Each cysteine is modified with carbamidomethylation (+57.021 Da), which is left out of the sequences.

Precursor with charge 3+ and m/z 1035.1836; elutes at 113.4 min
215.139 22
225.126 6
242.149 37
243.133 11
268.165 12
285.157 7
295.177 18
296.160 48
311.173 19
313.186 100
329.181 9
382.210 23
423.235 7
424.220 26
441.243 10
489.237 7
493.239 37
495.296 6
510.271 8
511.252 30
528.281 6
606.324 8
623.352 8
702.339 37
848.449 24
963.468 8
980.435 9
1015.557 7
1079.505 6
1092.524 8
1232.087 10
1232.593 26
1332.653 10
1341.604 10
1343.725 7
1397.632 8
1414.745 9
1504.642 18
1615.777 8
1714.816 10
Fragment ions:
y6 606.324
y8 848.449
y9 963.468
y10 1092.524
y23^2+ 1232.087
b3 313.186
b4 441.243
b5 528.281
b3-H2O 295.177
b3-NH3 296.160
b4-H2O 423.235
b4-NH3 424.220
b5-H2O 510.271
b5-NH3 511.252
b6-H2O 623.352
b14-H2O 1397.632
internal TL 215.139
internal LE-H2O 225.126
internal LQ 242.149
internal LE 243.133
internal LQS-H2O 311.173
internal LQS 329.181
y23^2+ isotope 1232.593
Interpretation: QALQSIADGTDAEDLRTLLEDELTSTAAR, probability 90%
PTMs: none
Calculated monoisotopic mass: 3102.5317 Da
Bonds covered: 8 of 28
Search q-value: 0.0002
Measured neutral mass: 3102.529 Da
Order not shown by the fragments: Q1-L3, A7-L19, E22-L23, T24-R29

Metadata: Material from Microbacterium sp. was analysed. Conditions of this sample: strain: HG3. Proteins were digested with trypsin. The instrument in this experiment was Q Exactive HF.